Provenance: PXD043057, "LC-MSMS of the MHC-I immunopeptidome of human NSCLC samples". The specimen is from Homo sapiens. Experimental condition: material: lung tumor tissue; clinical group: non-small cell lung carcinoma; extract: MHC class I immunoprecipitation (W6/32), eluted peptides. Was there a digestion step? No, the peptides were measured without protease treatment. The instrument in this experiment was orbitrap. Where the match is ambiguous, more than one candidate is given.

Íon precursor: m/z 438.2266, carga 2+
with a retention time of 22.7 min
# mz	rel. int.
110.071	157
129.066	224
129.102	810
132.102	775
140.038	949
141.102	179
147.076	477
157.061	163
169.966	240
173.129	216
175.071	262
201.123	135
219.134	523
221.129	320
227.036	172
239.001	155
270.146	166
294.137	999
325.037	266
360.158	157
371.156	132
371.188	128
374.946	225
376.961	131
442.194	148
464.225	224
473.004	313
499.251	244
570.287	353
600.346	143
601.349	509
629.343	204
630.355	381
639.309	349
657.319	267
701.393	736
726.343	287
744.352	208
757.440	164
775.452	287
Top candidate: KPDSAASSL (good)
Calculated monoisotopic mass: 874.4396 Da
Bond coverage: 4 of 8
Neutral mass: 874.439 Da
Stretches of unproven order: K1-A5
Matched peaks: 132.102 y1, 201.123 y2-H2O, 219.134 y2, 371.156 int(PDSA), 442.194 int(PDSAA), 499.251 b5, 570.287 b6, 639.309 b7-H2O, 657.319 b7, 726.343 b8-H2O, 744.352 b8